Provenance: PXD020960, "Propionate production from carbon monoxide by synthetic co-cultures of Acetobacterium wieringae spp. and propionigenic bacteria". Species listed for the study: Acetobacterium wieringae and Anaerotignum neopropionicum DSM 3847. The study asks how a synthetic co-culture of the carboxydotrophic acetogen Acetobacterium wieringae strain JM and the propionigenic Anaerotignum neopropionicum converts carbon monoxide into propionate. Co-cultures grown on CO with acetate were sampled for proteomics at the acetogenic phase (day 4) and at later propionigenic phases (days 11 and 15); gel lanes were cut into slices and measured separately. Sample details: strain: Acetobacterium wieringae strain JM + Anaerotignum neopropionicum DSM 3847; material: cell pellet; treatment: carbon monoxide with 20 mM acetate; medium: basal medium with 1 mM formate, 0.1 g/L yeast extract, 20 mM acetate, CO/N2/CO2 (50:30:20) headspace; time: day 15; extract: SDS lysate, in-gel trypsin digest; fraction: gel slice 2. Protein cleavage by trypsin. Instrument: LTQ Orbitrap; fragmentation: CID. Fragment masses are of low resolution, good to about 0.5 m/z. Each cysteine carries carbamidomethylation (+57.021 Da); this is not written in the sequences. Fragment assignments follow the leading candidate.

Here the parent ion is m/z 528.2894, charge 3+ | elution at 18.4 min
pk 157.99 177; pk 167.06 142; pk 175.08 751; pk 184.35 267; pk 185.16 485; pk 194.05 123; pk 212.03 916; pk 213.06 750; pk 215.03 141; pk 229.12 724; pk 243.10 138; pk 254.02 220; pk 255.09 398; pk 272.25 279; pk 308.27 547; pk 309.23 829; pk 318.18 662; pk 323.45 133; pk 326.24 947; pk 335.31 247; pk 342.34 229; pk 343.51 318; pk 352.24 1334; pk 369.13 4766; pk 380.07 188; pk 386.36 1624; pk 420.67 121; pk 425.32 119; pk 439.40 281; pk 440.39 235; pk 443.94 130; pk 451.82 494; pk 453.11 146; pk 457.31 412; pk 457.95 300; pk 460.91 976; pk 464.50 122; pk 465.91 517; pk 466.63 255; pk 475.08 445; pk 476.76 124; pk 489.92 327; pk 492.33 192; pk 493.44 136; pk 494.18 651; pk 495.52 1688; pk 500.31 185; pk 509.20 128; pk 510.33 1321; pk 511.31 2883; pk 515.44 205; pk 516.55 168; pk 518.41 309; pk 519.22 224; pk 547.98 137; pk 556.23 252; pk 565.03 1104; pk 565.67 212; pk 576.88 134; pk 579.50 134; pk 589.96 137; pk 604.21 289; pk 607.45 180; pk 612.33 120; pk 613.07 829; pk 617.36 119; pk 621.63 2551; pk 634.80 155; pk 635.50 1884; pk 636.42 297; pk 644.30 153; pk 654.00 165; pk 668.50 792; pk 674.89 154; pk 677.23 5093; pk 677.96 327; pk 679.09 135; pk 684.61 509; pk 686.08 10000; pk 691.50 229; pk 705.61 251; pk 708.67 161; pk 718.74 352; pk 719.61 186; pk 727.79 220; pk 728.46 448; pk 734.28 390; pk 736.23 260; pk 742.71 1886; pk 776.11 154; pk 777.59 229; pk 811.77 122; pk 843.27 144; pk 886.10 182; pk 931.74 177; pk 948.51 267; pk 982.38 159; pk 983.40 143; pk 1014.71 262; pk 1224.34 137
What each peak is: 185.16 [a2]; 318.18 [y5^2]; 342.34 [b3]; 439.40 [y3]; 495.52 [y12^3]; 565.03 [y9^2]; 621.63 [y10^2]; 635.50 [y5]; 636.42 [y5 M+1]; 677.23 [y11-H2O^2 or y11-NH3^2]; 686.08 [y11^2]; 742.71 [y12^2]; 948.51 [b8]; 1014.71 [y8]
Best hit: VLEINKNHPVYEK - 99%
Modified residues: none
Formula: C72H115N19O21
Calculated mass: 1581.8515 Da
Precursor error: -3.2 ppm
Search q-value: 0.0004
Protein match: Chaperone protein HtpG (htpG, A0A1F2PP15)
Protein positions: 574-586
Taxon: Acetobacterium wieringae
Neutral mass: 1581.846 Da
Residues the ladder does not order: K6-H8, P9-V10, Y11-K13